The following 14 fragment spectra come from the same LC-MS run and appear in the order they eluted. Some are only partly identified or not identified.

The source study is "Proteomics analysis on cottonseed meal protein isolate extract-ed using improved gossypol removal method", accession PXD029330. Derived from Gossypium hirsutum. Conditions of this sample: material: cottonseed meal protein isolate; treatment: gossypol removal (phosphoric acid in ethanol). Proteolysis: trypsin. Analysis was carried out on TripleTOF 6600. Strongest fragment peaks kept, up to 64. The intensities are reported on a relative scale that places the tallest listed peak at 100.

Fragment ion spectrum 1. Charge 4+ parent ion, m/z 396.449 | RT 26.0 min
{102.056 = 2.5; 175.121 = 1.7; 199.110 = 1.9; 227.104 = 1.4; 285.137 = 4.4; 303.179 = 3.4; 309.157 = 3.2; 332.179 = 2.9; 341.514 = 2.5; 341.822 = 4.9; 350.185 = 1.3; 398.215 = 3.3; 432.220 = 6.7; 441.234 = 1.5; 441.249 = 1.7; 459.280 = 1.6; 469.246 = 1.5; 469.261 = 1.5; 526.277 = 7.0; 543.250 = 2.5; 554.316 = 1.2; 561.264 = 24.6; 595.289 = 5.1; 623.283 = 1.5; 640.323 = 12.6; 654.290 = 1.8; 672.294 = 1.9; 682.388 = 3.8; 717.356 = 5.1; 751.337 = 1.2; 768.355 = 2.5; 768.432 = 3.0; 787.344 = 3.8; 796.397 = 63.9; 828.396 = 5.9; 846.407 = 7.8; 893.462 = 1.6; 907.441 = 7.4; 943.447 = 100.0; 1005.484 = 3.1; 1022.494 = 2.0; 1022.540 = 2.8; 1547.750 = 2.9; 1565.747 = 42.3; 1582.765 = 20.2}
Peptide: none found

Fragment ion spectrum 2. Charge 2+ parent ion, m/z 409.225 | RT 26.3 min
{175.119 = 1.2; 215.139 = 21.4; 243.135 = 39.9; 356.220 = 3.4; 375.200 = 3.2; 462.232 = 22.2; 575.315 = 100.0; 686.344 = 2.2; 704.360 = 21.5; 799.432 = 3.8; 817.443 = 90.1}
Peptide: LELSAER (0.99)
Matched intensity: 99%
Backbone bonds with an ion: 5 of 6
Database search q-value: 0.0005
Stretches of unproven order: A5-E6
Annotated peaks: 175.119 (y1), 215.139 (a2), 243.135 (b2), 356.220 (b3), 375.200 (y3), 462.232 (y4), 575.315 (y5), 686.344 (y6-H2O), 704.360 (y6), 817.443 (precursor)

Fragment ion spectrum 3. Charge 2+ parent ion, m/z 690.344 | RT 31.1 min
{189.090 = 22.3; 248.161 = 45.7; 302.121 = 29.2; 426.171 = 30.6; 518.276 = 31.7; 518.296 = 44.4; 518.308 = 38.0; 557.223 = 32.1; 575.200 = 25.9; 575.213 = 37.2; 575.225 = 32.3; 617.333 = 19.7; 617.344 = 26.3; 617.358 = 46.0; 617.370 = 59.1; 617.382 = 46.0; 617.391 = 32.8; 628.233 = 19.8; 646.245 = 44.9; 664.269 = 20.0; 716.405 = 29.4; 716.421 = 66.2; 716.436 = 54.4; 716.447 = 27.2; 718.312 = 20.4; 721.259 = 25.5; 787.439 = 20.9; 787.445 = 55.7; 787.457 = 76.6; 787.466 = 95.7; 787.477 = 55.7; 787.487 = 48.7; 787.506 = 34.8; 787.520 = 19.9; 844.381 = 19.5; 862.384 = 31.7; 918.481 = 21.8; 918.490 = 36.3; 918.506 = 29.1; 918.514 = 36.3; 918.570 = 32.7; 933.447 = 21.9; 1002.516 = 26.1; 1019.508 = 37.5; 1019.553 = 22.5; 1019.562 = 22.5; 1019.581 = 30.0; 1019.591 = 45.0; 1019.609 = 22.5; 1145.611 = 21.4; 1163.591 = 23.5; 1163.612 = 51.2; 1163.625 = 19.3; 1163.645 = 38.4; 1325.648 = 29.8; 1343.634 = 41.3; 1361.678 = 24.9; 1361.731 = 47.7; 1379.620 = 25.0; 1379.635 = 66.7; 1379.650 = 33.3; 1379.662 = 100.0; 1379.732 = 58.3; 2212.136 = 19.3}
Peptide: ESGSTMAVVAAQTK (0.99)
Matched intensity: 27%
Backbone bonds with an ion: 9 of 13
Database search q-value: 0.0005
Stretches of unproven order: E1-S2, G3-S4, A11-Q12, T13-K14
Annotated peaks: 189.090 (a2), 248.161 (y2), 518.296 (y5), 575.213 (b6-H2O), 617.358 (y6), 646.245 (b7-H2O), 664.269 (b7), 716.436 (y7), 787.466 (y8), 844.381 (b9-H2O), 862.384 (b9), 918.506 (y9), 933.447 (b10), 1002.516 (y10-NH3), 1019.553 (y10), 1145.611 (y12-H2O), 1163.612 (y12)

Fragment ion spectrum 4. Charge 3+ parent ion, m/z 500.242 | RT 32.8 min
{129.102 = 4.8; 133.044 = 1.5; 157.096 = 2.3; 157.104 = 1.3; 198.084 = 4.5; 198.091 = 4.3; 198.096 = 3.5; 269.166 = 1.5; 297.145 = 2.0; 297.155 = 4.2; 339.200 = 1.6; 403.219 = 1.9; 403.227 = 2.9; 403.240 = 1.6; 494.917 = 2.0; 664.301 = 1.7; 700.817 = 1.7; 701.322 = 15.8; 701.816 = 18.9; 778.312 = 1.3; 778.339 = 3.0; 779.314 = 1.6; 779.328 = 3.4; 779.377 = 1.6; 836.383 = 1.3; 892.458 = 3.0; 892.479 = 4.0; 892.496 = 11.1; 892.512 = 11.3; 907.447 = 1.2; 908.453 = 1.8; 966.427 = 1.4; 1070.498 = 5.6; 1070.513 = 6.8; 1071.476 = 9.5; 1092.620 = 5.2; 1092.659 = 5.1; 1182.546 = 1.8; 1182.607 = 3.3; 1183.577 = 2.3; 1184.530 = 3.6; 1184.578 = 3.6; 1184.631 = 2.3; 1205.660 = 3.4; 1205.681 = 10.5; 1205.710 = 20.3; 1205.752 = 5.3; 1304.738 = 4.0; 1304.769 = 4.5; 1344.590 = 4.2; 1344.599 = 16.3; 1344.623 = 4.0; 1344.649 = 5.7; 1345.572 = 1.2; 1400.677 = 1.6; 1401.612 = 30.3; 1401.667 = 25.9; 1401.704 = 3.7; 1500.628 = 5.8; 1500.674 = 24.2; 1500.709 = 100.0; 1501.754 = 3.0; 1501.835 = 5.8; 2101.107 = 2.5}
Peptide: VGC(cam)IYKDEMVER (0.90)
Matched intensity: 3%
Backbone bonds with an ion: 4 of 11
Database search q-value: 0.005
Stretches of unproven order: V1-G2, C3-K6, E8-M9, V10-R12
Annotated peaks: 129.102 (a2), 133.044 (imm(C(cam))), 157.096 (b2), 403.227 (y3), 778.339 (y6), 836.383 (b7)

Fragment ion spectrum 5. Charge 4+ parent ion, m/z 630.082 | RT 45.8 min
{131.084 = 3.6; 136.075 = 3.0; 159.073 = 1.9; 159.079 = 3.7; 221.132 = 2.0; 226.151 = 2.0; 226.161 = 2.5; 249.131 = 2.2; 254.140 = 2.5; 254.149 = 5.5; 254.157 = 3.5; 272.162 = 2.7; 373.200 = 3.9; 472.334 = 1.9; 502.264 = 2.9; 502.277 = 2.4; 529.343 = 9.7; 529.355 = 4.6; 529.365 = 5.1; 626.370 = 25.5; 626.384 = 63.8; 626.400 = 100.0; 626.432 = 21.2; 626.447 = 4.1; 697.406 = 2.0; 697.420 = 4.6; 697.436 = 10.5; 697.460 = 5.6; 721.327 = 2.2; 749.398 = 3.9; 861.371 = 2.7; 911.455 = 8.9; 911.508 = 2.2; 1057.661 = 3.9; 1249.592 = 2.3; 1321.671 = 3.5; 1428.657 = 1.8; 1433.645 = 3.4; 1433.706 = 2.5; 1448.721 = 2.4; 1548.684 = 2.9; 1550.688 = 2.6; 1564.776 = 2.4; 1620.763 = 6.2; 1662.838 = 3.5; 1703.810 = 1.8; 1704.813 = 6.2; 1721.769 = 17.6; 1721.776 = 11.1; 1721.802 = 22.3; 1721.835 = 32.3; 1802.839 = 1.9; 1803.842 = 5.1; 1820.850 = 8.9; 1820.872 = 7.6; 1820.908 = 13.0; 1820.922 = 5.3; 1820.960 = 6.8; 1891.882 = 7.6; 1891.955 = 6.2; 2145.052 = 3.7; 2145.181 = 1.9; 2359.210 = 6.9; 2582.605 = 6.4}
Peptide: GTITFVTHENKESYNVAPGVVVR (0.90)
Matched intensity: 39%
Backbone bonds with an ion: 7 of 22
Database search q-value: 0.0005
Stretches of unproven order: G1-T2, T4-N15, G19-V20, V21-R23
Annotated peaks: 131.084 (a2), 136.075 (imm(Y)), 159.079 (b2), 254.149 (b3-H2O), 272.162 (b3), 502.264 (b5-H2O), 529.343 (y5), 626.400 (y6), 697.436 (y7), 749.398 (y20³⁺), 1703.810 (b15-H2O), 1704.813 (b15-NH3), 1721.802 (b15), 1802.839 (b16-H2O), 1803.842 (b16-NH3), 1820.872 (b16), 1891.955 (b17), 2145.052 (b20), 2359.210 (y21)

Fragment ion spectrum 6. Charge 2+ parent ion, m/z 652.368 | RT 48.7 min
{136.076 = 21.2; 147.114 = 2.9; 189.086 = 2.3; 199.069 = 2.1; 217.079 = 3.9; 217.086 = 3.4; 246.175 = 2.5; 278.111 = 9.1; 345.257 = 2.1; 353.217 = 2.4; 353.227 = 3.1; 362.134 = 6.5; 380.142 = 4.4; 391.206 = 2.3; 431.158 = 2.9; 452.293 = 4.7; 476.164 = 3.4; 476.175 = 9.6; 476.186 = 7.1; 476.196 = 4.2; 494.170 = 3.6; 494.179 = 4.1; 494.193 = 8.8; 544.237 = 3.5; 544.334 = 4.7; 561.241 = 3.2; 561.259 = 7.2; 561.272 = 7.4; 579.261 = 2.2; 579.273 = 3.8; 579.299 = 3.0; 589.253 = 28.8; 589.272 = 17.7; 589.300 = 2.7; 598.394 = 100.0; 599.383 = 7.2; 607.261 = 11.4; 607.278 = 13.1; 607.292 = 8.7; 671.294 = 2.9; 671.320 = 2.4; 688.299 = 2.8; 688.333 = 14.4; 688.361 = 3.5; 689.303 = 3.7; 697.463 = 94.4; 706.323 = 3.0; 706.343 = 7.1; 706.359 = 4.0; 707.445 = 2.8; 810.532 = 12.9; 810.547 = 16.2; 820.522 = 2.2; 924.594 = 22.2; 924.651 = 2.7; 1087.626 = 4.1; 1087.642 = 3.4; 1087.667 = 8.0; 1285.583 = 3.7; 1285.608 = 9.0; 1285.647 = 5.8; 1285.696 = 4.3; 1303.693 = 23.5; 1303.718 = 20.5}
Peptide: ESYNIVPGVVVK (0.99)
Matched intensity: 60%
Backbone bonds with an ion: 6 of 11
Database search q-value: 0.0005
Stretches of unproven order: E1-S2, P7-V11
Annotated peaks: 136.076 (imm(Y)), 147.114 (y1), 189.086 (a2), 199.069 (b2-H2O), 217.079 (b2), 353.217 (internal VPGV), 362.134 (b3-H2O), 380.142 (b3), 476.175 (b4-H2O), 494.193 (b4), 544.334 (y10²⁺), 589.253 (b5-H2O), 598.394 (y6), 607.278 (b5), 688.333 (b6-H2O), 689.303 (b6-NH3), 697.463 (y7), 706.343 (b6), 810.547 (y8), 924.594 (y9), 1087.642 (y10)

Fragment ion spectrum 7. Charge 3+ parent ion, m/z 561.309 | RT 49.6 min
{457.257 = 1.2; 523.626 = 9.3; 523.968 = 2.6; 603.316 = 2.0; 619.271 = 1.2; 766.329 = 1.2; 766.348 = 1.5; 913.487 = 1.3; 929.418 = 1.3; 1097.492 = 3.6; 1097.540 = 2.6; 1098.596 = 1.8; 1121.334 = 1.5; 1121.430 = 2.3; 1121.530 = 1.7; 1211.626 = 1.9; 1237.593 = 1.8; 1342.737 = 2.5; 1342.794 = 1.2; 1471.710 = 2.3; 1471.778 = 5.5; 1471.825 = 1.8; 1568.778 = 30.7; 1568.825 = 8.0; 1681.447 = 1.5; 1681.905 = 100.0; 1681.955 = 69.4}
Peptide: IPEMIGKPELENLAK (0.90)
Matched intensity: 46%
Backbone bonds with an ion: 5 of 14
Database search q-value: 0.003
Protein's organism: Gossypium hirsutum
Stretches of unproven order: M4-I5, G6-K7, P8-K15
Annotated peaks: 457.257 (y8²⁺), 913.487 (y8), 1098.596 (y10), 1342.737 (y12), 1471.778 (y13), 1568.825 (y14), 1681.905 (precursor)

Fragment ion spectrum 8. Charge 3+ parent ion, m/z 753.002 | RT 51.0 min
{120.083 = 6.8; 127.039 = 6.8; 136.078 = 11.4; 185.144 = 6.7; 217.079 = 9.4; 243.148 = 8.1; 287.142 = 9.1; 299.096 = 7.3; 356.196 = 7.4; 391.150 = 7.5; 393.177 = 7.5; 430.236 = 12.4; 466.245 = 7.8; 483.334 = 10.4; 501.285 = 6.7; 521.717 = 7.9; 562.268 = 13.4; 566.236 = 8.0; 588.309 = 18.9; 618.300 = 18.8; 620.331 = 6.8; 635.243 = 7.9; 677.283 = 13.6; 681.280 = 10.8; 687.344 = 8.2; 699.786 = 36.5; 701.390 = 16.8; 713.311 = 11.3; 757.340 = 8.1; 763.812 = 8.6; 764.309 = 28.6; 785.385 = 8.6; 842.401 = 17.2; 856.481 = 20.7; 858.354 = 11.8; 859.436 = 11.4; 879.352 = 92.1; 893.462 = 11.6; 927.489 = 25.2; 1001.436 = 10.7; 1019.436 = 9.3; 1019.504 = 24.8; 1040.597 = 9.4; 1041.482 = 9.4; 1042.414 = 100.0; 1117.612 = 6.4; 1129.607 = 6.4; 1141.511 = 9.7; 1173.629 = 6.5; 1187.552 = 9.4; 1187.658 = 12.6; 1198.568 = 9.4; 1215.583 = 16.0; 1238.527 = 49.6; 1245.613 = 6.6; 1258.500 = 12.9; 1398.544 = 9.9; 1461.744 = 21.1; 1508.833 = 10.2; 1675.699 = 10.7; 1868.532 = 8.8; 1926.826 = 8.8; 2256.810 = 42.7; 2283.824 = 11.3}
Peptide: LNQDFLQC(cam)PVYDSDDSNAR (0.99)
Matched intensity: 48%
Backbone bonds with an ion: 10 of 18
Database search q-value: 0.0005
Stretches of unproven order: L1-Q3, D4-F5, P9-V10, D15-R19
Annotated peaks: 120.083 (imm(F)), 136.078 (imm(Y)), 356.196 (b3), 521.717 (y9²⁺), 562.268 (y5), 618.300 (b5), 677.283 (y6), 699.786 (y12²⁺), 763.812 (y13²⁺), 764.309 (y7), 842.401 (b7-NH3), 859.436 (b7), 879.352 (y8), 1001.436 (b8-H2O), 1042.414 (y9), 1198.568 (b10-NH3), 1215.583 (b10), 1238.527 (y11), 1398.544 (y12)

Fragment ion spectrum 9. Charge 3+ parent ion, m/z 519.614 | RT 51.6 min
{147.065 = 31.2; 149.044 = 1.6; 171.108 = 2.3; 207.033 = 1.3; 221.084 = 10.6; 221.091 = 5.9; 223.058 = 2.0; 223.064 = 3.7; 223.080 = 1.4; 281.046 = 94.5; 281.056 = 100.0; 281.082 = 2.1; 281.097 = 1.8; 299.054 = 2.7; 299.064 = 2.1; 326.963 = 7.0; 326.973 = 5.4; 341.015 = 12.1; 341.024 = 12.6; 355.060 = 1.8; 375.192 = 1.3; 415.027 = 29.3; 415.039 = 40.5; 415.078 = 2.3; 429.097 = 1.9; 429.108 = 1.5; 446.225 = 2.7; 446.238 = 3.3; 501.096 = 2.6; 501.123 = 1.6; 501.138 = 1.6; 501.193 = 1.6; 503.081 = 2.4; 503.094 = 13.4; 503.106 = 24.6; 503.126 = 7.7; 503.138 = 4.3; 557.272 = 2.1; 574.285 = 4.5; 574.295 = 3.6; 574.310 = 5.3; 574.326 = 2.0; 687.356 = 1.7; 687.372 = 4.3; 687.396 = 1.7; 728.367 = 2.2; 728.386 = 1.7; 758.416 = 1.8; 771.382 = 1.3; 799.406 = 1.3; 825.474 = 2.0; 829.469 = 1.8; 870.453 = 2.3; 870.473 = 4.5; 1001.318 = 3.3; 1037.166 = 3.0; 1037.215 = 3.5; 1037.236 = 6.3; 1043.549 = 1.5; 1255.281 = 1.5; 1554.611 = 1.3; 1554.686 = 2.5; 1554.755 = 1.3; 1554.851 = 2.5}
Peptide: AVELTDVAAIQAAER (0.90)
Matched intensity: 5%
Backbone bonds with an ion: 7 of 14
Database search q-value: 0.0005
Protein's organism: Gossypium hirsutum
Stretches of unproven order: A1-T5, D6-V7, A13-R15
Annotated peaks: 375.192 (y3), 446.238 (y4), 557.272 (y5-NH3), 574.295 (y5), 687.372 (y6), 728.386 (b7), 758.416 (y7), 799.406 (b8), 829.469 (y8), 870.453 (b9), 1043.549 (y10)

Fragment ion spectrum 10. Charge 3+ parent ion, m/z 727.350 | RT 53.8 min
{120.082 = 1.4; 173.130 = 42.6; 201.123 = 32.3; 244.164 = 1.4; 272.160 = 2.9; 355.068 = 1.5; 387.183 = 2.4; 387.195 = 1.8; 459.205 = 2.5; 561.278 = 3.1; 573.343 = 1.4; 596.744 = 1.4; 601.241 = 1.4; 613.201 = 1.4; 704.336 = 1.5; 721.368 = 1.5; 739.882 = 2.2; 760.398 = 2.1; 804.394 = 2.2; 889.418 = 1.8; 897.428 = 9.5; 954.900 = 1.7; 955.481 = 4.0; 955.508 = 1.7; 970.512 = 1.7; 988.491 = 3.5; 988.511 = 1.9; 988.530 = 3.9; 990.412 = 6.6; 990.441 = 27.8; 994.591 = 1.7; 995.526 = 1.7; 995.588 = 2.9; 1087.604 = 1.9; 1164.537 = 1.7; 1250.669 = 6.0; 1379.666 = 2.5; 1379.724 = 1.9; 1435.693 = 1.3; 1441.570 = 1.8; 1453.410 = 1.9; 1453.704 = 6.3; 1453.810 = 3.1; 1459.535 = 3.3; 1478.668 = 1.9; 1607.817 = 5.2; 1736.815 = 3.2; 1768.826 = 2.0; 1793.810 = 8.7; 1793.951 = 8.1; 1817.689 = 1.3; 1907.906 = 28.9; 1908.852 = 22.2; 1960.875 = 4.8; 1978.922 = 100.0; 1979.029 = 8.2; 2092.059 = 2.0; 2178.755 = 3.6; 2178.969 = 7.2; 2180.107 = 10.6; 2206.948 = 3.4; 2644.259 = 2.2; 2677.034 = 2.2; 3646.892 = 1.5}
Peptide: SLADGEEVEYVVESSEGRPK (0.99)
Matched intensity: 31%
Backbone bonds with an ion: 10 of 19
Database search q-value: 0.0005
Stretches of unproven order: S1-L2, E9-V11, V12-E13, S14-R18, P19-K20
Annotated peaks: 173.130 (a2), 201.123 (b2), 244.164 (y2), 272.160 (b3), 387.183 (b4), 739.882 (y13²⁺), 760.398 (y7), 804.394 (y14²⁺), 897.428 (y16²⁺), 970.512 (y9-H2O), 988.511 (y9), 1379.666 (y12), 1607.817 (y14), 1736.815 (y15), 1908.852 (y17)

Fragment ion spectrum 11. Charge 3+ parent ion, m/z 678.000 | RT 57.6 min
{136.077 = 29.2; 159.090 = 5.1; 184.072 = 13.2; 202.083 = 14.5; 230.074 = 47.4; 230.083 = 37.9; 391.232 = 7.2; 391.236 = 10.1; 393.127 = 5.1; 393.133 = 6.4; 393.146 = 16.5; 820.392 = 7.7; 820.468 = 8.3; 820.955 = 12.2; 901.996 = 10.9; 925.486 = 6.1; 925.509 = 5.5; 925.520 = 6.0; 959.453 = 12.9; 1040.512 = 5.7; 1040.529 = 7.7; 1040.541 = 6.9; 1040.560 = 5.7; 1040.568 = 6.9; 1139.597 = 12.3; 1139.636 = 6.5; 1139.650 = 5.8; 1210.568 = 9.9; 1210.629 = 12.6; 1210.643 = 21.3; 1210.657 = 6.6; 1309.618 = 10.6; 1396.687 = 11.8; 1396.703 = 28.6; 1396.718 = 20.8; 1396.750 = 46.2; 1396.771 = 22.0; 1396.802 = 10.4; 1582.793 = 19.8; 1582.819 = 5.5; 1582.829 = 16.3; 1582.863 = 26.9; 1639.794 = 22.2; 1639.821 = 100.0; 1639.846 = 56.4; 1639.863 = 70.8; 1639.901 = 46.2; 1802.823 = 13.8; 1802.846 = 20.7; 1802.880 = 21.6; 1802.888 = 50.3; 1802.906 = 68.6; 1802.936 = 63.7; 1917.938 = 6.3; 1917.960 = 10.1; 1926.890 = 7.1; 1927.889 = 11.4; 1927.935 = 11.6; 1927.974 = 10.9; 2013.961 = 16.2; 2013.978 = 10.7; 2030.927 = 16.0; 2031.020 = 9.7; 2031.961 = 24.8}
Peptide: NDYGWSVAVDGSVYKPFK (0.99)
Matched intensity: 29%
Backbone bonds with an ion: 10 of 17
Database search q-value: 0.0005
Stretches of unproven order: S6-V7, G11-K15, P16-K18
Annotated peaks: 136.077 (imm(Y)), 159.090 (imm(W)), 202.083 (a2), 230.074 (b2), 391.232 (y3), 393.146 (b3), 925.509 (y8), 1040.541 (y9), 1139.597 (y10), 1210.643 (y11), 1396.750 (y13), 1582.829 (y14), 1639.846 (y15), 1802.906 (y16), 1917.938 (y17)

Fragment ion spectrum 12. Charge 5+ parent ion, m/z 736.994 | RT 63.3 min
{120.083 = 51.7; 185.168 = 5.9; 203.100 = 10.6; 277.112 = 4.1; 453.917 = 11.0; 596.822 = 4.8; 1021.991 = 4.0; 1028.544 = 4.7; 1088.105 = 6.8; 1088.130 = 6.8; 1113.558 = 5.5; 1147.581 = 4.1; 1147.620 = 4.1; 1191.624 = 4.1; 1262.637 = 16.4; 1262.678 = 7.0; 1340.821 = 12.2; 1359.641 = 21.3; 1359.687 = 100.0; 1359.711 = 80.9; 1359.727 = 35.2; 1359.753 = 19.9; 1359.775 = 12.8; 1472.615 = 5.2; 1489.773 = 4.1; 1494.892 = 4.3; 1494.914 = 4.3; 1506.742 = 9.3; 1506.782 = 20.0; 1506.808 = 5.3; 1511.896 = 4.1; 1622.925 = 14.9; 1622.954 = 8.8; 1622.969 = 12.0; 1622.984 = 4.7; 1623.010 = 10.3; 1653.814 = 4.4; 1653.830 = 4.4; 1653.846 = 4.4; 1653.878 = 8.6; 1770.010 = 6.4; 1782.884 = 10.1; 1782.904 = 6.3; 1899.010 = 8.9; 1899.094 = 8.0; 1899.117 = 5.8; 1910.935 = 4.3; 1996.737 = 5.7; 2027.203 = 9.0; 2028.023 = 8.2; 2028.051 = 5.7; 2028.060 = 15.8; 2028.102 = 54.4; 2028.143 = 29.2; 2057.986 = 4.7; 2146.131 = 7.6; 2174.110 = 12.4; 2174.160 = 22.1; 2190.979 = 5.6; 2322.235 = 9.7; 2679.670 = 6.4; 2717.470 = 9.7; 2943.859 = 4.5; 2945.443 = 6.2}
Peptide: LIIAVLHRPVNNPGQFEEFFPAGSQRPQSYLR (0.90)
Matched intensity: 37%
Backbone bonds with an ion: 10 of 31
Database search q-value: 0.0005
Stretches of unproven order: L1-N12, P13-G14, G23-R32
Annotated peaks: 120.083 (imm(F)), 453.917 (y12³⁺), 1088.105 (b19²⁺), 1113.558 (y19-H2O²⁺), 1191.624 (y10), 1262.678 (y11), 1340.821 (b12), 1359.711 (y12), 1489.773 (y13-NH3), 1494.892 (b14), 1506.782 (y13), 1622.954 (b15), 1653.846 (y14), 1770.010 (b16), 1782.884 (y15), 1899.094 (b17), 2028.102 (b18), 2322.235 (b20)

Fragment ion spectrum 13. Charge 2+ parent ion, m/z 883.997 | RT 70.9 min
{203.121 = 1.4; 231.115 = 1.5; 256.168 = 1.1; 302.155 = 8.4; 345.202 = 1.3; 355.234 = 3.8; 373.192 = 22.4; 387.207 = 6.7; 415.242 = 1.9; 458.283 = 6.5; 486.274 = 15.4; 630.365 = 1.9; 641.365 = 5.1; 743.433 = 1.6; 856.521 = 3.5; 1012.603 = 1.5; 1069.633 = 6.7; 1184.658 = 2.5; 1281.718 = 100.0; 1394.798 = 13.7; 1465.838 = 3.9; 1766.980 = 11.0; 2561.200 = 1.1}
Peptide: MVAALPDGGVLLLENVR (0.99)
Matched intensity: 92%
Backbone bonds with an ion: 10 of 16
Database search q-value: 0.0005
Stretches of unproven order: M1-V2, G9-V10, L13-R17
Annotated peaks: 203.121 (a2), 231.115 (b2), 302.155 (b3), 355.234 (internal VAAL), 373.192 (b4), 486.274 (b5), 630.365 (y5), 641.365 (y12²⁺), 743.433 (y6), 856.521 (y7), 1012.603 (y9), 1069.633 (y10), 1184.658 (y11), 1281.718 (y12), 1394.798 (y13), 1465.838 (y14), 1766.980 (precursor)

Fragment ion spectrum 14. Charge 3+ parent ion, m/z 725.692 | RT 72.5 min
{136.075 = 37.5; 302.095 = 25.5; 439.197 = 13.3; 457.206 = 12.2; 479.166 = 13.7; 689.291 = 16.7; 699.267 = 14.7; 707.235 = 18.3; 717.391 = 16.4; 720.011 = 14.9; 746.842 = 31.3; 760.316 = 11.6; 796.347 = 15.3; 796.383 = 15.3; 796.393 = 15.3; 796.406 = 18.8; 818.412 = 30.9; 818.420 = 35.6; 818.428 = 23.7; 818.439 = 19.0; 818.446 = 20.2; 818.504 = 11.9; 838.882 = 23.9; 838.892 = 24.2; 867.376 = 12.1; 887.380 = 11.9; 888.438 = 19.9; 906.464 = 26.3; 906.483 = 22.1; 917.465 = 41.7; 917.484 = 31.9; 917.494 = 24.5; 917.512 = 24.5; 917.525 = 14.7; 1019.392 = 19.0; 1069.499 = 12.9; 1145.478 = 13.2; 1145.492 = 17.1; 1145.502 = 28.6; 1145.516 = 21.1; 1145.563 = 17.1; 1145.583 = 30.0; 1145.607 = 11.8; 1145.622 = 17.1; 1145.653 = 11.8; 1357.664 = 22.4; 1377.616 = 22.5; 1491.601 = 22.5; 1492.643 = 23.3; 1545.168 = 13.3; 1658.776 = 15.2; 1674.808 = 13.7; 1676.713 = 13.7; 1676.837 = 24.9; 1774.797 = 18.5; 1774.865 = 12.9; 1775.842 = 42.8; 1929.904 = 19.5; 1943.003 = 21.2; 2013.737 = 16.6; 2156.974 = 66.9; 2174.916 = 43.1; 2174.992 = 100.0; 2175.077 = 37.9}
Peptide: QEAQPLEAYDIVTDLAVDGK (0.90)
Matched intensity: 15%
Backbone bonds with an ion: 6 of 19
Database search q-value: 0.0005
Stretches of unproven order: Q1-Q4, P5-E7, A8-Y9, T13-K20
Annotated peaks: 136.075 (imm(Y)), 439.197 (b4-H2O), 457.206 (b4), 796.383 (b7), 818.428 (y8), 917.494 (y9), 1145.516 (b10), 1145.607 (y11), 1357.664 (b12), 2175.077 (precursor)